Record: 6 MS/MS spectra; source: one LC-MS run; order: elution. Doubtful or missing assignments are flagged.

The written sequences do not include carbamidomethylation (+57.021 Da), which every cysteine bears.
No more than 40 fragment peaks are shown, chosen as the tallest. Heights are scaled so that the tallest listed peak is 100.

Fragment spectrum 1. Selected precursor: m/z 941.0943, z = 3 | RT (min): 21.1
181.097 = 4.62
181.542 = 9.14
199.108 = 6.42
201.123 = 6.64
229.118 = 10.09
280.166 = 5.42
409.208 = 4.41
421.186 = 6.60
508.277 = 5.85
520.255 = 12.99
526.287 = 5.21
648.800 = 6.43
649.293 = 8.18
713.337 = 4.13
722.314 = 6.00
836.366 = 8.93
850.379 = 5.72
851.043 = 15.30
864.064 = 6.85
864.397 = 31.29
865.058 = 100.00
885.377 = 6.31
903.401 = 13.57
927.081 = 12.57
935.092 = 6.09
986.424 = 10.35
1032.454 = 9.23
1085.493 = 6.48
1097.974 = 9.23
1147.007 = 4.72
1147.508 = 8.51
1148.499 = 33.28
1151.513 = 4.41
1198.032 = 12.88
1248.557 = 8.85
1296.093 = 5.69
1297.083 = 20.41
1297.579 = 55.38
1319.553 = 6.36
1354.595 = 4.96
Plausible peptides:
  IDPTVTMMQVEEKPDVTYSDVGGCK + a sodium ion in place of a proton (+21.982 Da) (site open) [0.90]
Peaks accounted for:
int. PT-H2O	181.097
int. PT	199.108
a2+	201.123
b2+	229.118
b4-H2O+	409.208
y4+	421.186
b5-H2O+	508.277
y5+	520.255
b5+	526.287
y12++	649.293
y13++	713.337
y7+	722.314
y23+++	865.058
y8+	885.377
y24+++	903.401
prec-H2O+++	935.092
y9+	986.424
y18++	1032.454
y10+	1085.493
y19++	1097.974
y20++	1148.499
b20++	1151.513
y21++	1198.032
y22++	1248.557
y23++	1297.083
y12+	1297.579
y24++	1354.595

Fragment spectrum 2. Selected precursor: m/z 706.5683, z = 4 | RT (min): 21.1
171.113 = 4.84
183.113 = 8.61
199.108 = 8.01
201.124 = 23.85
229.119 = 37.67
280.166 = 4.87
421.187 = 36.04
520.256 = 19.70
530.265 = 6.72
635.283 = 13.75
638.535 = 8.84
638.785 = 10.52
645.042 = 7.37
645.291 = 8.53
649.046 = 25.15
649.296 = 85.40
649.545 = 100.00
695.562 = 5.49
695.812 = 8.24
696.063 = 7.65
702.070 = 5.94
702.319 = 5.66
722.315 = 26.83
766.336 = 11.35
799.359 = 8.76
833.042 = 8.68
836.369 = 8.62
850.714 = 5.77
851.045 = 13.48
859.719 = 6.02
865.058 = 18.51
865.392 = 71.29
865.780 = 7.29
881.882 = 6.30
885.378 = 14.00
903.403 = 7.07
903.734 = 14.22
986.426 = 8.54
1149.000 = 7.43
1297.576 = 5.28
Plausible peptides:
  IDPTVTMMQVEEKPDVTYSDVGGCK, carrying an aluminium ion in place of three protons (+23.958 Da) at an undetermined site [0.40]
Peaks accounted for:
int. PT-CO	171.113
int. PT	199.108
a2+	201.124
b2+	229.119
y4+	421.187
y5+	520.256
int. PTVTM	530.265
y6+	635.283
y12++	649.296
prec-H2O++++	702.070
prec-H2O++++ iso1	702.319
y7+	722.315
y8+	885.378
y9+	986.426
y12+	1297.576

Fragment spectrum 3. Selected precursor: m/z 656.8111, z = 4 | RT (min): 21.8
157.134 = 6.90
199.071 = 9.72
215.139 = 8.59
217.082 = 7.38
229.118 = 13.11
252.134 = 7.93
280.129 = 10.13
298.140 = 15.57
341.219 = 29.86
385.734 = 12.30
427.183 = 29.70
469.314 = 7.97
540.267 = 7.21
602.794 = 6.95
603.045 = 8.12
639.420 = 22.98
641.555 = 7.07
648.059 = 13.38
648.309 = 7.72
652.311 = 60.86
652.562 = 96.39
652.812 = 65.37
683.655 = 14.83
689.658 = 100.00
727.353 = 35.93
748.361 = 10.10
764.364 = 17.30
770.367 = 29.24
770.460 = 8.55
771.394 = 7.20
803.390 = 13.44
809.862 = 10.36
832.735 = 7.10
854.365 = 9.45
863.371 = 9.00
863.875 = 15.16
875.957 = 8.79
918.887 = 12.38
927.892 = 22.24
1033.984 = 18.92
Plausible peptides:
  ESVELPLTHPEYYEEMGIKPPK plus a calcium ion in place of two protons (+37.947 Da), site not determined [0.40]
Peaks accounted for:
b2-H2O+	199.071
int. LT	215.139
b2+	217.082
int. VE	229.118
b3-H2O+	298.140
y3+	341.219
y7++	385.734
b4-H2O+	427.183
y4+	469.314
b5-H2O+	540.267
y20++++	602.794
y20++++ iso1	603.045
y6+	639.420
prec-H2O++++	652.311
prec-NH3++++	652.562
prec-NH3++++ iso1	652.812
y17+++	689.658
y18+++	727.353
y19+++	770.367
y7+	770.460
y20+++	803.390
y13++	809.862
b14-H2O++	854.365
b14++	863.371
b14++ iso1	863.875
b15-H2O++	918.887
b15++	927.892
y17++	1033.984

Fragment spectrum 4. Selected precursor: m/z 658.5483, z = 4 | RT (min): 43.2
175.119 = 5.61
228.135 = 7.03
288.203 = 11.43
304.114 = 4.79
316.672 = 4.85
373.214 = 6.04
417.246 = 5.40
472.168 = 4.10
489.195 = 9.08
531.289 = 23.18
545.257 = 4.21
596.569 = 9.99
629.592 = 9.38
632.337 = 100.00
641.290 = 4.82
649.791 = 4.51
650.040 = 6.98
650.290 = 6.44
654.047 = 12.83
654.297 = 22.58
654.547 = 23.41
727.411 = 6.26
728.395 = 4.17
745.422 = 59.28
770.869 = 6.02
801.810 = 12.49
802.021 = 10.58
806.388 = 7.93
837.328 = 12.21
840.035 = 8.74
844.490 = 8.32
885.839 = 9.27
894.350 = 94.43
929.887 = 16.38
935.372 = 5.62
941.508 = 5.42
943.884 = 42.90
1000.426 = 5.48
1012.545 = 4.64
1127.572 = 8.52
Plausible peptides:
  LNEDMACSVAGITSDANVLTNELR + a calcium ion in place of two protons (+37.947 Da) (site open) [0.40]
Peaks accounted for:
y1+	175.119
b2+	228.135
y2+	288.203
y5++	316.672
y6++	373.214
y3+	417.246
y4+	531.289
y5+	632.337
prec-H2O++++	654.047
prec-NH3++++	654.297
prec-NH3++++ iso1	654.547
y6-H2O+	727.411
y6-NH3+	728.395
y6+	745.422
y14++	770.869
y15++	806.388
y7+	844.490
y8-NH3+	941.508
y9-NH3+	1012.545

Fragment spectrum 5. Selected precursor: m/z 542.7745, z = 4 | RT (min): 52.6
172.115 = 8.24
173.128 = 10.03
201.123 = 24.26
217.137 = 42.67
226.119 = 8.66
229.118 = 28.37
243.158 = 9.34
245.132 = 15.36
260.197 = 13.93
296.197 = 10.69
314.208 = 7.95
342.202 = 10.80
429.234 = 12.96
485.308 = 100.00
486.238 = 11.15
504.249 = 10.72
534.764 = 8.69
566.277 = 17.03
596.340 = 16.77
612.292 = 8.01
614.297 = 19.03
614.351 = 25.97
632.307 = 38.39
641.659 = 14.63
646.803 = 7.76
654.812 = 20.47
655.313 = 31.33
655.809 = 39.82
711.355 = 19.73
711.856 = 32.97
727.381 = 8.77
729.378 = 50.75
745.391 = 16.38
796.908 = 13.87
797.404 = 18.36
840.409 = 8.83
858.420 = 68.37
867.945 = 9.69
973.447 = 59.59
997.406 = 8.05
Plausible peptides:
  MITSAAGIISLLDEDEPQLK and an aluminium ion in place of three protons (+23.958 Da), position not fixed by the fragments [0.90]
Peaks accounted for:
int. IS-CO	173.128
int. IS	201.123
a2+	217.137
int. PQ	226.119
y4++	243.158
b2+	245.132
y2+	260.197
int. IIS-H2O	296.197
int. IIS	314.208
y4+	485.308
b5-H2O+	486.238
b5+	504.249
y5-H2O+	596.340
y10++	612.292
b7-H2O+	614.297
y5+	614.351
b7+	632.307
y11-H2O++	646.803
y11++	655.809
b8-H2O+	727.381
y6+	729.378
b8+	745.391
y14++	797.404
y7-H2O+	840.409
y7+	858.420
y8+	997.406

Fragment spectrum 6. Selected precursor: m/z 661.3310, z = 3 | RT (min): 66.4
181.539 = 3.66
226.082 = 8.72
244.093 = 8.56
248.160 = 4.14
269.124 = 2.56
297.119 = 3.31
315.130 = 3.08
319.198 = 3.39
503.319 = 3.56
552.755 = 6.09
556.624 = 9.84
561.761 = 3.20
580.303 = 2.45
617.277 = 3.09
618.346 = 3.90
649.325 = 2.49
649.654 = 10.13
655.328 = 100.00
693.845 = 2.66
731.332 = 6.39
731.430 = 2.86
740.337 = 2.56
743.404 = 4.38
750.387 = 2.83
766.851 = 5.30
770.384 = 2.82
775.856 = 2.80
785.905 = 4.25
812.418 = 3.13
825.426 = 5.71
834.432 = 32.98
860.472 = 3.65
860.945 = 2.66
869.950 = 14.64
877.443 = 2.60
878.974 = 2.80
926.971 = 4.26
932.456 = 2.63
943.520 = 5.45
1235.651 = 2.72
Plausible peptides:
  ENAPAIIFIDEIDAIATK + a calcium ion in place of two protons (+37.947 Da) (site open) [0.90]
Peaks accounted for:
b2-H2O+	226.082
b2+	244.093
y2+	248.160
b3-H2O+	297.119
b3+	315.130
y3+	319.198
y5+	503.319
y15+++	556.624
y16+++	580.303
y6+	618.346
prec-H2O+++	655.328
y12++	693.845
y7+	731.430
y13++	750.387
y14++	785.905
y15-H2O++	825.426
y15++	834.432
y8+	860.472
y16-H2O++	860.945
y16++	869.950
y17++	926.971

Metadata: Taxon: Homo sapiens. In situ photo-crosslinking (SDA, UV) of HCT116 cells with a tagged proteasome subunit, followed by pull-down and crosslinking mass spectrometry to map proteasome interactions. These runs are size-exclusion fractions of enriched crosslinked peptides from the 26S proteasome, measured with a BoxCar method. The sample: treatment: in situ SDA crosslinking with UV; fraction: SEC fraction 6. Proteolysis was carried out with trypsin. Note that the instrument was Orbitrap Eclipse.